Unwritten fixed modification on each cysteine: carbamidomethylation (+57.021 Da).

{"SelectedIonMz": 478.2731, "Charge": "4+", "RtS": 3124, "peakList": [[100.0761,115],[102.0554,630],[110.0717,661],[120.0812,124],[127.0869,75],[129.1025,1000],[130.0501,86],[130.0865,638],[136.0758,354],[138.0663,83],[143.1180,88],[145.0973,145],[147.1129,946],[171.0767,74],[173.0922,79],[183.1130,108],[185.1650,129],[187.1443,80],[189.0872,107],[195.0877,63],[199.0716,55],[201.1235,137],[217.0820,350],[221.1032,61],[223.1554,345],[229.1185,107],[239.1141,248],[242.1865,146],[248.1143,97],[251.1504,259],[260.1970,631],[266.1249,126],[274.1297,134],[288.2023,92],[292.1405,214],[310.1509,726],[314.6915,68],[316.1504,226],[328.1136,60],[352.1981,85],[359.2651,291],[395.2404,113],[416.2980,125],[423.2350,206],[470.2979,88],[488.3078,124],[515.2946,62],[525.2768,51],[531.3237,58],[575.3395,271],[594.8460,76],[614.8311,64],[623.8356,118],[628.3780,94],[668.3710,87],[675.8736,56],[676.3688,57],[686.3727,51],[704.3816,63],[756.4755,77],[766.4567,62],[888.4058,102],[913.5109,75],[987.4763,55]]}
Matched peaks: 147.1129 is y1 +K | 260.1970 is y2 +L | 359.2651 is y3 +V | 488.3078 is y4 +E | 575.3395 is y5 +S | 704.3816 is y6 +E | 623.8356 is y11²⁺ | 173.0922 is b2 +AT | 310.1509 is b3 +H | 423.2350 is b4 +I | 668.3710 is b12²⁺ | 129.1025 is y1-H2O | 130.0865 is y1-NH3 | 242.1865 is y2-H2O | 470.2979 is y4-H2O | 686.3727 is y6-H2O | 614.8311 is y11-H2O²⁺ | 292.1405 is b3-H2O | 594.8460 is b11-H2O²⁺ | 145.0973 is a2 | 395.2404 is a4 | 171.0767 is int TS-H2O | 189.0872 is int TS | 199.0716 is int ES-H2O | 201.1235 is int EV-CO | 217.0820 is int ES | 221.1032 is int TH-H2O | 223.1554 is int HI-CO | 229.1185 is int EV | 239.1141 is int TH | 251.1504 is int HI | 316.1504 is int SEV | 352.1981 is int THI | 102.0554 is imm E | 110.0717 is imm H
Plausible peptides:
1. ATHIKLPRTSTESEVLK, 0.99
Theoretical neutral mass: 1909.0633 Da | Error: +0.0 ppm | Cleavages seen: 10 of 16 | Organism: Mus musculus | Measured neutral mass: 1909.063 Da

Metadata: The biological source of the sample is Mus musculus. Sample details: fraction: SAX fraction pH 11. Protease for the digest: trypsin. Spectra were acquired by HCD fragmentation.